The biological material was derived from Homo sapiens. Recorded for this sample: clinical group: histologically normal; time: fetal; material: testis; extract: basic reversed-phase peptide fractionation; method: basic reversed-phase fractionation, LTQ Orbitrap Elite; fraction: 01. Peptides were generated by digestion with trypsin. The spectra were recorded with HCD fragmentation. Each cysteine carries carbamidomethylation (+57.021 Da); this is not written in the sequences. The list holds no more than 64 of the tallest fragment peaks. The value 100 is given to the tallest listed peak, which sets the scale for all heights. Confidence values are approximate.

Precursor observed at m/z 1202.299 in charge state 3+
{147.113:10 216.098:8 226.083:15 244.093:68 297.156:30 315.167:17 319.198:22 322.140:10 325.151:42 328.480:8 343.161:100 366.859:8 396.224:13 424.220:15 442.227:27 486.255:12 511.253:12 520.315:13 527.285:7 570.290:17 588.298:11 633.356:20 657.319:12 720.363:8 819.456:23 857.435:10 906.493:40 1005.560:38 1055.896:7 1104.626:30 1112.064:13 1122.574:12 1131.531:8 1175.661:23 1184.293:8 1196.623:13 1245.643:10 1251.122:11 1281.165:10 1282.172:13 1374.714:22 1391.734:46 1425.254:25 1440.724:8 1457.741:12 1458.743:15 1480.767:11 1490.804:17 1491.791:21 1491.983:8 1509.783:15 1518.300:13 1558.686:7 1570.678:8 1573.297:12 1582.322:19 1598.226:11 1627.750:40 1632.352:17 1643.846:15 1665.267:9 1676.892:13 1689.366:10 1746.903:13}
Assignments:
m/z 147.11: y1
m/z 319.20: y3
m/z 633.36: y6
m/z 819.46: y8
m/z 906.49: y9
m/z 1005.56: y10
m/z 1104.63: y11
m/z 1175.66: y12
m/z 1391.73: y14
m/z 1490.80: y15
m/z 1676.89: y17
m/z 1374.71: y27^2
m/z 1425.25: y28^2
m/z 1518.30: y30^2
m/z 1582.32: y31^2
m/z 244.09: b2
m/z 343.16: b3
m/z 442.23: b4
m/z 570.29: b5
m/z 657.32: b6
m/z 857.44: b8
m/z 1251.12: b24^2
m/z 1643.85: b32^2
m/z 1509.78: y30-17^2
m/z 1573.30: y31-18^2
m/z 226.08: b2-18
m/z 325.15: b3-18
m/z 424.22: b4-18
m/z 216.10: a2
m/z 315.17: a3
m/z 1196.62: precursor-17^3
What it could be:
  ENVVQSVTSVAEKTKEQAN(deam)AVSEAVVSSVNTVATK (0.45)
  ENVVQSVTSVAEKTKEQ(deam)ANAVSEAVVSSVNTVATK (0.45)
  anything else (0.10)
Same sequence; the site is what is uncertain.